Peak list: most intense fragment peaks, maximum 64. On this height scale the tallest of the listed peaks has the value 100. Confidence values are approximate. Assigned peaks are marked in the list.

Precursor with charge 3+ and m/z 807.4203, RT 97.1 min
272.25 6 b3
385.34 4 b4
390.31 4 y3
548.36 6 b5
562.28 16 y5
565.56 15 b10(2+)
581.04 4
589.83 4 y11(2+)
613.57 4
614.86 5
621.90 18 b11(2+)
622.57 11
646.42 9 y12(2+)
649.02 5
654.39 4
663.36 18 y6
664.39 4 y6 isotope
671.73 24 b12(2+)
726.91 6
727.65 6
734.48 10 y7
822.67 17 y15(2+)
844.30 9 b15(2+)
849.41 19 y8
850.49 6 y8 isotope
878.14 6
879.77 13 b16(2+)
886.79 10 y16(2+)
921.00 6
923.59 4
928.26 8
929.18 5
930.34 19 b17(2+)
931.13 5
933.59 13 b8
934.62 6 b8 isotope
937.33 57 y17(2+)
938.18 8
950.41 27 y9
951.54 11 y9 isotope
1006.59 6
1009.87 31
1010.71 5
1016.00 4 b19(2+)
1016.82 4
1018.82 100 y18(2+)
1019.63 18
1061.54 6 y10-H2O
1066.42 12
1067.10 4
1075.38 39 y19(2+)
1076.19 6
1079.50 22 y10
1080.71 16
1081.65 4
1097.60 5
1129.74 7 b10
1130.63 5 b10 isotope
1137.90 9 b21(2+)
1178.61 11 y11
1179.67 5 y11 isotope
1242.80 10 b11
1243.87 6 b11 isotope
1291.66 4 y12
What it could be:
1) TGLLYTQRPVIVETDATGDENK (near certain, 99%)
PTMs: none | Calculated mass: 2419.2231 Da | Precursor mass error: +6.6 ppm | Matched intensity: 75% | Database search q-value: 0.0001 | Species: Bdellovibrio bacteriovorus | Residues whose order the peaks leave open: T1-L3, P9-V10, G18-D19, E20-N21

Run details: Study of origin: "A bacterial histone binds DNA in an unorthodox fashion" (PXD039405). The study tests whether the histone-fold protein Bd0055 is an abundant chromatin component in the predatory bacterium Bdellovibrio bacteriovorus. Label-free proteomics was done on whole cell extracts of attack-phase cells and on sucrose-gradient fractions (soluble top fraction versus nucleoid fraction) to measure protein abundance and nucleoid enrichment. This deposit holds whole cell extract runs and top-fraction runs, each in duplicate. Recorded for this sample: organism: Bdellovibrio bacteriovorus; material: cells; extract: sucrose gradient top fraction (soluble cytosolic proteins); method: LTQ Orbitrap Velos, CID, 120 min stepped gradient. Protein digestion was performed with trypsin. The peptide ions were fragmented by CID. Expect fragment mass errors of up to 0.5 m/z.